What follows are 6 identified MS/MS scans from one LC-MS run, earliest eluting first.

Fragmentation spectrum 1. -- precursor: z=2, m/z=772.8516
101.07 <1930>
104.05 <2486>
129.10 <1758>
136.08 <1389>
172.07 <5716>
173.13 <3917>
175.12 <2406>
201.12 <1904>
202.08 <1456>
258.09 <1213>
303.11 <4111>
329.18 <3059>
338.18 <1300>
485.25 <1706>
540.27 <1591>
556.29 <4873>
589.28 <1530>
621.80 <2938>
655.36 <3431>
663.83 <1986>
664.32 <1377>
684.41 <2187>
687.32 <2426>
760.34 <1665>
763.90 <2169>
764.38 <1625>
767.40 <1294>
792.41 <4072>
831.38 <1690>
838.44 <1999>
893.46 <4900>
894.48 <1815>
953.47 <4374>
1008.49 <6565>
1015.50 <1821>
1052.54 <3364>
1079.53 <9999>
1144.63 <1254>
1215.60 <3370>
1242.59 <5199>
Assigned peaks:
y1: 175.12
y2: 338.18
y3: 485.25
y4: 556.29
y5: 655.36
y6: 792.41
y7: 893.46
y8: 1008.49
y9: 1079.53
y9^2: 540.27
y10: 1242.59
y10^2: 621.80
y11^2: 687.32
b2: 172.07
b3: 303.11
immonium M: 104.05
immonium Y: 136.08
Ranked matches:
1. GNMYADTHVAFYR	0.99
Probable co-eluting peptide: SIQYVDAFDTKTR (2+, m/z 772.39): b2 201.12, b3 329.18, y6 767.40, y7 838.44, y8 953.47, y9 1052.54, y10 1215.60

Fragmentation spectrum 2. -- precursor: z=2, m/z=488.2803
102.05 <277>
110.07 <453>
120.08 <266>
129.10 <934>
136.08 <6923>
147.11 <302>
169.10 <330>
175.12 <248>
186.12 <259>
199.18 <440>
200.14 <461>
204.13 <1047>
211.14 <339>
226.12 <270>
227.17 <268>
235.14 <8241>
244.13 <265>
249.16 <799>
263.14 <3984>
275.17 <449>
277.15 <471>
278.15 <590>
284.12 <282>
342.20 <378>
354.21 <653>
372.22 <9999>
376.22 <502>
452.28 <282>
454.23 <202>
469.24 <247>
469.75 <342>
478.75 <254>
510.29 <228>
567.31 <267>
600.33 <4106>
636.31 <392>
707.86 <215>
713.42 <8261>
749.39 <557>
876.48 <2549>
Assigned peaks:
y1: 147.11
y2: 204.13
y3: 275.17
y4: 372.22
y5^2: 244.13
y6: 600.33
y7: 713.42
y8: 876.48
b2: 263.14
b3: 376.22
y1-H2O: 129.10
y2-H2O: 186.12
y4-H2O: 354.21
y5-H2O: 469.24
a2: 235.14
internal PA: 169.10
internal LL-CO: 199.18
internal PAG: 226.12
internal LL: 227.17
internal YL-CO: 249.16
internal YL: 277.15
internal DPA: 284.12
internal LLD: 342.20
immonium Y: 136.08
Ranked matches:
1. VYLLDPAGK	0.99

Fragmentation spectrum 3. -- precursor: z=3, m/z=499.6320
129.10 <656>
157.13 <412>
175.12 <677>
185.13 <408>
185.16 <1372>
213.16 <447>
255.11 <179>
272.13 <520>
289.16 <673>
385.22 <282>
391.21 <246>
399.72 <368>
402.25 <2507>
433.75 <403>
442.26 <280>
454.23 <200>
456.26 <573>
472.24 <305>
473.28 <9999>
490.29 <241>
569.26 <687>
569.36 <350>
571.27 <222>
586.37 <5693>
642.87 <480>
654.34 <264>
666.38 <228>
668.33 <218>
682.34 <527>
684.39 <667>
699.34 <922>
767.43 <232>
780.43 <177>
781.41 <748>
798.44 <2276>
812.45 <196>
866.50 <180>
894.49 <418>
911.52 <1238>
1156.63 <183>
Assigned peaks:
y1: 175.12
y2: 289.16
y3: 402.25
y4: 473.28
y5: 586.37
y10: 1156.63
y11^2: 642.87
b2: 213.16
b6: 684.39
b7: 798.44
b7^2: 399.72
b8: 911.52
b8^2: 456.26
y2-NH3: 272.13
y3-NH3: 385.22
b6-H2O: 666.38
b7-H2O: 780.43
b7-NH3: 781.41
b7-NH3^2: 391.21
b8-NH3: 894.49
a2: 185.16
internal LA-CO: 157.13
internal LA: 185.13
internal KDLD: 472.24
Ranked matches:
1. VIKDLDNLLALNR	0.99

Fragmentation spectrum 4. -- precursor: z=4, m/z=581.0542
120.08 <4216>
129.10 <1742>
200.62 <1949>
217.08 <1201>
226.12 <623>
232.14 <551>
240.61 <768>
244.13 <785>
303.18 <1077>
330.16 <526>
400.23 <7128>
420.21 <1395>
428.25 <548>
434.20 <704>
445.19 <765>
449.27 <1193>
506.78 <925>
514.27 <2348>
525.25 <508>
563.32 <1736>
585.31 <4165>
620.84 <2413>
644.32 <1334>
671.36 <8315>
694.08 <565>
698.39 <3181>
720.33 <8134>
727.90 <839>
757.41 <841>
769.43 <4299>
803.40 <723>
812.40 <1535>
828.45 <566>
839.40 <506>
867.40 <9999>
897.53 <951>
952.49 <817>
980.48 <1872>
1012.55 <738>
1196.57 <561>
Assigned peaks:
y2: 232.14
y3: 303.18
y4: 400.23
y4^2: 200.62
y5: 514.27
y6: 585.31
y7: 698.39
y8: 769.43
y9: 897.53
y9^2: 449.27
y10: 1012.55
y10^2: 506.78
y11^2: 563.32
y12^2: 620.84
y13^2: 671.36
y14^2: 727.90
b6: 720.33
b7: 867.40
b7^2: 434.20
b8: 980.48
b10: 1196.57
b14^2: 812.40
b14-H2O^2: 803.40
b17-H2O^2: 952.49
a7: 839.40
internal TD: 217.08
internal PAG: 226.12
internal DK: 244.13
internal ITD: 330.16
internal LDKA: 428.25
internal TDLD: 445.19
immonium F: 120.08
Ranked matches:
1. YRDLGDFITDLDKAIANPAGR	0.99

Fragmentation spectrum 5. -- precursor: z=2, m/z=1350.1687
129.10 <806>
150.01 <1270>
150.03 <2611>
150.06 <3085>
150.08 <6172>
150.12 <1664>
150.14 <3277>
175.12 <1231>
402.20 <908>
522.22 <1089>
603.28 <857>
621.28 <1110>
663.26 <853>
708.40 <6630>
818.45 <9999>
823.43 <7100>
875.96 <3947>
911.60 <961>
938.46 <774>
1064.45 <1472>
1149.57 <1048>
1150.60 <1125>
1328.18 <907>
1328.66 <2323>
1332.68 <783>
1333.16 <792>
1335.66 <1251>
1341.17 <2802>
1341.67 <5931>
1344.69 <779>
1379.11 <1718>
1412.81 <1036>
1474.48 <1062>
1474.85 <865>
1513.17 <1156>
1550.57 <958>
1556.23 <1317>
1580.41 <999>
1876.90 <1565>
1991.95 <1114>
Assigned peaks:
y1: 175.12
y6: 708.40
y7: 823.43
y8: 938.46
y10: 1150.60
y14^2: 818.45
y15^2: 875.96
y20^2: 1149.57
b4: 402.20
b10: 1064.45
b17: 1876.90
b18: 1991.95
precursor-H2O^2: 1341.17
internal PFSTDD: 663.26
precursor-H2O^2 M+1: 1341.67
Ranked matches:
1. SSNLPFSTDDMRVVLVDDVLYTGR	0.90

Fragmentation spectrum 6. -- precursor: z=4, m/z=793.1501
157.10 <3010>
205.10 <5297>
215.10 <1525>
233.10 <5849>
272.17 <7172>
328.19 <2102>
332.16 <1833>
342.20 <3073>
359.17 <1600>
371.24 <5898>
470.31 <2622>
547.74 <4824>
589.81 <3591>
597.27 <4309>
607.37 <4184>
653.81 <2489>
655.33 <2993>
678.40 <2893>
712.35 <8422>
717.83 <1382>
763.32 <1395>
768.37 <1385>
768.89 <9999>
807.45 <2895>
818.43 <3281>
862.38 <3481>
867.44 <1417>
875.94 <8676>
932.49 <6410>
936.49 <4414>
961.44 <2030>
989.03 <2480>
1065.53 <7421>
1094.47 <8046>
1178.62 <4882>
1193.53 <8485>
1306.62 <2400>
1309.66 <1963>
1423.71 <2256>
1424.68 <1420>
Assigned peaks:
y2: 272.17
y3: 371.24
y4: 470.31
y5: 607.37
y6: 678.40
y7: 807.45
y8: 936.49
y9: 1065.53
y10: 1178.62
y10^2: 589.81
y11: 1309.66
y11^2: 655.33
y12: 1423.71
y12^2: 712.35
y13^2: 768.89
y14^2: 818.43
y15^2: 875.94
y16^2: 932.49
y17^2: 989.03
b2: 233.10
b3: 332.16
b10: 1094.47
b10^2: 547.74
b11: 1193.53
b11^2: 597.27
b12: 1306.62
b12^2: 653.81
y15-NH3^2: 867.44
a2: 205.10
internal DV: 215.10
internal LDV: 328.19
internal EVL: 342.20
internal LNM: 359.17
Ranked matches:
1. TMVSDKTSDEVLLDVLNMLEEEAHVVPR	0.99

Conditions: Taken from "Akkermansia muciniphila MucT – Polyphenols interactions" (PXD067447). The specimen is from Akkermansia muciniphila ATCC BAA-835. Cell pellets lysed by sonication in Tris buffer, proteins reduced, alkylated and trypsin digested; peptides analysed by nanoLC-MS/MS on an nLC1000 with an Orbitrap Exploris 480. Experimental condition: strain: MucT (ATCC BAA-835); material: cells; medium: basal medium; treatment: vehicle control; time: 21 h. Digestion enzyme: trypsin. Acquisition details: instrument Orbitrap Exploris 480, fragmentation HCD.